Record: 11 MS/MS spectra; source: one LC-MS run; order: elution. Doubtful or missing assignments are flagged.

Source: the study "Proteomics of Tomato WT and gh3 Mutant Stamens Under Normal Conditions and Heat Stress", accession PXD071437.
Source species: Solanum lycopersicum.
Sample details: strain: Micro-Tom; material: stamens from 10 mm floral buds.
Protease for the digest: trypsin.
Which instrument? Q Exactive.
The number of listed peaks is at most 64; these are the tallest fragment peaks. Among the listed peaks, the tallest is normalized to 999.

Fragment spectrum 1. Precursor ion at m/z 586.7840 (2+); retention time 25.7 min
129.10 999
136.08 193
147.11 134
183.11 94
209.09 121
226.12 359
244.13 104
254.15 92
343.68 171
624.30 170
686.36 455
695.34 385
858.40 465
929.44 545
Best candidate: DKAYAGYEGAK - 0.98
Formula: C52H77N13O18
Intensity explained: 78%
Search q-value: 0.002
Observed mass: 1171.553 Da
Assigned peaks:
129.10	y1-H2O
136.08	Imm-Y
147.11	y1
226.12	b2-H2O
244.13	b2
624.30	y6
695.34	y7
858.40	y8
929.44	y9

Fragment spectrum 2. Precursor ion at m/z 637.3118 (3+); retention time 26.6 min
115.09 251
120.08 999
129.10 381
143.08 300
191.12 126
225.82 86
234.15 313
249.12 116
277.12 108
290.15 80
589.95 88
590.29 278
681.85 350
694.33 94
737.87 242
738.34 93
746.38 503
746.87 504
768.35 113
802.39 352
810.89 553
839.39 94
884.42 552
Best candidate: AAFEALAGKKM(ox)SEPDSGGK - 0.60
Observed mass: 1908.914 Da
Assigned peaks:
115.09	a2
120.08	Imm-F
129.10	y1-H2O
143.08	b2
249.12	internal-FE-CO
277.12	internal-FE
290.15	b3
589.95	y17+++
590.29	y11++
737.87	y15-NH3++
746.38	y15++
802.39	y16-NH3++
810.89	y16++
884.42	y17++

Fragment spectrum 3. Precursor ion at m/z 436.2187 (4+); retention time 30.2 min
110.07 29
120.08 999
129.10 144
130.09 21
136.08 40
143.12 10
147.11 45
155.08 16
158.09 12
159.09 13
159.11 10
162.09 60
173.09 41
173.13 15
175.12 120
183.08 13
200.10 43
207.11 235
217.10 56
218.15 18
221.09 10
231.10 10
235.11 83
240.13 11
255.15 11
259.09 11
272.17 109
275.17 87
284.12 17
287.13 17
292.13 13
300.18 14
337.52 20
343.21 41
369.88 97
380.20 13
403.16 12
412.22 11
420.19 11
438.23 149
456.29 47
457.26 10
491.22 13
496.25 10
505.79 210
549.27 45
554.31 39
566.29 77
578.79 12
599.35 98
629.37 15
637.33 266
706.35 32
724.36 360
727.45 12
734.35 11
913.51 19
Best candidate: no peptide assigned
Observed mass: 1740.846 Da

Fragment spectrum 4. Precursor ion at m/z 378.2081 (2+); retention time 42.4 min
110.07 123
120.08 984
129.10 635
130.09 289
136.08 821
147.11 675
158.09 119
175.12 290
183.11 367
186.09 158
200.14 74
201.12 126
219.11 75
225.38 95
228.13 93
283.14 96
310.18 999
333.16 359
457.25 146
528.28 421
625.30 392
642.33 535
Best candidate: unidentified
Observed mass: 754.402 Da

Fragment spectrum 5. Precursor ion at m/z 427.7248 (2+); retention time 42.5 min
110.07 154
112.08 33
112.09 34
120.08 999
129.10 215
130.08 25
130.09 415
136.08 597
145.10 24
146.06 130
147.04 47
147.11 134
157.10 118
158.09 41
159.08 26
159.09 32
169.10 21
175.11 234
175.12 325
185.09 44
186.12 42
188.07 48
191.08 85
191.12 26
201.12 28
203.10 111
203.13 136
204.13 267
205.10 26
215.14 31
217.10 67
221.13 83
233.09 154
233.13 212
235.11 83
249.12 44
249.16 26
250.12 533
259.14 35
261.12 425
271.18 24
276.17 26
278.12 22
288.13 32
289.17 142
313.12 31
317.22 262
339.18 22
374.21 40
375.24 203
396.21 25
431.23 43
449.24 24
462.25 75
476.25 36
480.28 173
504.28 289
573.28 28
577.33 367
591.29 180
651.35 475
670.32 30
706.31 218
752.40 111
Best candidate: NYPYIGK - 0.85
Formula: C41H59N9O11
Intensity explained: 36%
Observed mass: 853.435 Da
Assigned peaks:
129.10	y1-H2O
130.09	y1-NH3
136.08	Imm-Y
147.11	y1
186.12	y2-H2O
204.13	y2
250.12	a2
278.12	b2
289.17	y5++
317.22	y3
374.21	internal-PYI
431.23	internal-PYIG
480.28	y4
577.33	y5

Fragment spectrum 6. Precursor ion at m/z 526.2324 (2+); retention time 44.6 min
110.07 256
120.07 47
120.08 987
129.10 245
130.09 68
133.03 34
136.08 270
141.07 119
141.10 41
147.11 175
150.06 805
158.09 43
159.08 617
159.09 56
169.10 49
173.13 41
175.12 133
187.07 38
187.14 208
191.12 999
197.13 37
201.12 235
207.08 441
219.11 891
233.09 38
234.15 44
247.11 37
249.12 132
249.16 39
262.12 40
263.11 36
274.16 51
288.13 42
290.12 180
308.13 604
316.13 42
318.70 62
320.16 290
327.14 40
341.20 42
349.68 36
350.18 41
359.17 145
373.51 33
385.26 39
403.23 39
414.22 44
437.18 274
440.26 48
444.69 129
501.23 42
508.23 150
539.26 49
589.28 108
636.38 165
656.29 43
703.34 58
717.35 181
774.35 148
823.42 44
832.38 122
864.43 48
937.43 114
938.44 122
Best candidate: no reliable match
Observed mass: 1050.450 Da

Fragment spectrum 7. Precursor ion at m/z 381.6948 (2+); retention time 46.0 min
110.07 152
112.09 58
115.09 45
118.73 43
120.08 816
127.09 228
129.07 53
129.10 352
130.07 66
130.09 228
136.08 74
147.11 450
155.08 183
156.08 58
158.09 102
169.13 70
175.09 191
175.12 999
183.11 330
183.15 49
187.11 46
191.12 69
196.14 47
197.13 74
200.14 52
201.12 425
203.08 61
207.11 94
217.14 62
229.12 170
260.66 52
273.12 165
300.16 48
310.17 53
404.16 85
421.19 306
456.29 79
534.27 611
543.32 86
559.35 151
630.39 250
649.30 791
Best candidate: not identified
Observed mass: 761.375 Da

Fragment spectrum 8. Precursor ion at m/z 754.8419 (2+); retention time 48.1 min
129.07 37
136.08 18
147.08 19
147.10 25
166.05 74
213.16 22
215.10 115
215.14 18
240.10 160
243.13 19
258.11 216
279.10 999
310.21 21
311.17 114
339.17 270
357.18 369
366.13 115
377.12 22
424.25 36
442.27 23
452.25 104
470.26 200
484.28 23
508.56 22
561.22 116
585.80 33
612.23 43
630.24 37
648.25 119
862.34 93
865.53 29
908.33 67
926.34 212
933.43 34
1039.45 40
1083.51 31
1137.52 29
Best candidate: unknown
Observed mass: 1507.669 Da

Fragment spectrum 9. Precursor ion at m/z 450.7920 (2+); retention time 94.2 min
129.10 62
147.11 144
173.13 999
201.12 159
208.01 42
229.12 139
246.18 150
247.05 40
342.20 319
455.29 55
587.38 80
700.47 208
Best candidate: SLLDLLVK - 0.80
Observed mass: 899.569 Da
Assigned peaks:
129.10	y1-H2O
147.11	y1
173.13	a2
201.12	b2
229.12	internal-LD
246.18	y2
342.20	internal-LLD
455.29	internal-LLDL
587.38	y5
700.47	y6

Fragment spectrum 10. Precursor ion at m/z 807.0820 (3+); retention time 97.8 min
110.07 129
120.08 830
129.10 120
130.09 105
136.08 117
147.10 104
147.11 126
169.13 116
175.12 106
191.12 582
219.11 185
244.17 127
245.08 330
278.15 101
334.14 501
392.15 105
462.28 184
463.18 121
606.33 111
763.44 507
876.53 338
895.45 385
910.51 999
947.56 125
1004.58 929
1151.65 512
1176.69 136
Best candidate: unknown
Observed mass: 2418.224 Da

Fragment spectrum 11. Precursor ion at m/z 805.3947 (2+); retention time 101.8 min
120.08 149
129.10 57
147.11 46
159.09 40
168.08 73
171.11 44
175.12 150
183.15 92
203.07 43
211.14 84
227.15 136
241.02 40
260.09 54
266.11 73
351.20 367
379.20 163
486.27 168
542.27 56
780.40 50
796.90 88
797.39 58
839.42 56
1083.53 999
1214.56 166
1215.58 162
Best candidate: QGPIMPFSWIYDR - 0.90
Formula: C76H108N18O19S
Intensity explained: 64%
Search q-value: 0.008
Observed mass: 1608.775 Da
Assigned peaks:
120.08	Imm-F
159.09	Imm-W
168.08	b2-H2O
175.12	y1
183.15	internal-PI-CO
211.14	internal-PI
266.11	b3-NH3
379.20	b4-NH3
542.27	y8++
796.90	p-NH3++
839.42	y6
1083.53	y8
1214.56	y9